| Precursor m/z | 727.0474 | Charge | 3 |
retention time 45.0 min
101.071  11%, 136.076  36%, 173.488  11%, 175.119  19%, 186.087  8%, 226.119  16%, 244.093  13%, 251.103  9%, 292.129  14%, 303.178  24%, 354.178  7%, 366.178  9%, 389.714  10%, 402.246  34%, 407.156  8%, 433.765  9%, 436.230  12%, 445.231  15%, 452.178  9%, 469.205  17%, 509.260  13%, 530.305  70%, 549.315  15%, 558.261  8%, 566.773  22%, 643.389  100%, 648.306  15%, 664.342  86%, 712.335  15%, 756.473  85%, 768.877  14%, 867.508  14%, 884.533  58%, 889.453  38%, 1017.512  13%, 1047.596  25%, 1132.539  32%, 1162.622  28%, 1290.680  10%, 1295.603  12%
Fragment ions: 175.119 = y1 +R; 303.178 = y2 +Q; 402.246 = y3 +V; 530.305 = y4 +Q; 643.389 = y5 +L; 756.473 = y6 +L; 884.533 = y7 +Q; 1047.596 = y8 +Y; 1162.622 = y9 +D; 1290.680 = y10 +Q; 186.087 = b2 +GQ; 436.230 = b4 +IH; 549.315 = b5 +L; 664.342 = b6 +D; 889.453 = b8 +PQ; 445.231 = b8++; 1017.512 = b9 +Q; 509.260 = b9++; 1132.539 = b10 +D; 566.773 = b10++; 1295.603 = b11 +Y; 648.306 = b11++; 712.335 = b12++ +Q; 768.877 = b13++ +L; 867.508 = y7-NH3; 558.261 = b10-NH3++; 226.119 = internal PQ; 244.093 = internal QD; 292.129 = internal YQ; 354.178 = internal PQQ; 366.178 = internal HLD; 407.156 = internal QDY; 469.205 = internal DPQQ; 101.071 = Imm-Q; 136.076 = Imm-Y
Possible sequences:
1. GQIHLDPQQDYQLLQVQR: 99%
Mods: none
Elemental formula: C95H151N29O30
Theoretical neutral mass: 2178.1182 Da
Intensity explained: 95%
Bond coverage: 14 of 17
From protein: Dopamine beta-hydroxylase (DBH, P09172)
Protein positions: 121-138
Stretches of unproven order: G1-Q2, I3-H4, P7-Q8

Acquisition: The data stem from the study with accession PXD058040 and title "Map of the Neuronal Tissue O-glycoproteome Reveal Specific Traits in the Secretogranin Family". The sample was prepared from Homo sapiens. Conditions of this sample: strain: SH-SY5Y; material: conditioned culture medium (secretome); genotype: wild type; medium: serum-free RPMI. Digestion enzyme: trypsin. The measurements used Orbitrap Fusion as the mass spectrometer and HCD for fragmentation.